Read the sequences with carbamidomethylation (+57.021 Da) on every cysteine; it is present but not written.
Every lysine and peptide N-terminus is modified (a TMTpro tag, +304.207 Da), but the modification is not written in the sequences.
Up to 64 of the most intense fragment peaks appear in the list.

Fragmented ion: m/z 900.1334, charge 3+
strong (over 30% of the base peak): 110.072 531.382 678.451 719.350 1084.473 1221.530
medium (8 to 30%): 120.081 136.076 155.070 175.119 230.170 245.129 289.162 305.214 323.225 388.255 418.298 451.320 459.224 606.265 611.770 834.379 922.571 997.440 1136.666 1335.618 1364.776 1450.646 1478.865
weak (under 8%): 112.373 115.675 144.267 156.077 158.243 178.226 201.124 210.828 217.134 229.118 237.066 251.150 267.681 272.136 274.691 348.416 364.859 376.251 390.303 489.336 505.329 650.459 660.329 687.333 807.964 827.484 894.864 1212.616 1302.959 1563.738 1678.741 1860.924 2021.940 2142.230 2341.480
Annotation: 175.119 [y1 +R] | 289.162 [y2 +N] | 606.265 [y5 +GME] | 719.350 [y6 +L] | 834.379 [y7 +D] | 997.440 [y8 +Y] | 1084.473 [y9 +S] | 1221.530 [y10 +H] | 418.298 [b1 +L] | 531.382 [b2 +I] | 678.451 [b3 +F] | 922.571 [b5 +PF] | 1136.666 [b7 +VD] | 1364.776 [b9 +LD] | 807.964 [b11++ +LH] | 272.136 [y2-NH3] | 390.303 [a1] | 650.459 [a3] | 201.124 [internal-DL-CO] | 217.134 [internal-FP-CO] | 229.118 [internal-DL] | 245.129 [internal-FP] | 251.150 [internal-LH] | 459.224 [internal-PFVD] | 687.333 [internal-PFVDLD] | 110.072 [imm. H] | 120.081 [imm. F] | 136.076 [imm. Y] | 305.214 [intact tag]
Best candidate: LIFPFVDLDLHSYDLGMENR
Match confidence: secure
Formula: C118[13C]7H189N27[15N]2O35S | Monoisotopic mass: 2697.3797 Da | Precursor error: -0.5 ppm | Explained intensity: 72% | Bonds covered: 14 of 19 | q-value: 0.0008 | Taxon: Python bivittatus | Residues the ladder does not order: P4-F5, V6-D7, L8-D9, G16-E18

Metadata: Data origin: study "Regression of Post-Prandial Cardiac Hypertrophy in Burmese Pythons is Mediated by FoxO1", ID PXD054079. Sample: Python bivittatus. Sample conditions: material: heart ventricle tissue; mixed: pooled feeding timepoints (TMT multiplex). Peptides were generated by digestion with trypsin. Recorded on Q Exactive HF-X. Multiply charged fragments may be listed at their singly charged m/z, since the data were charge-deconvoluted.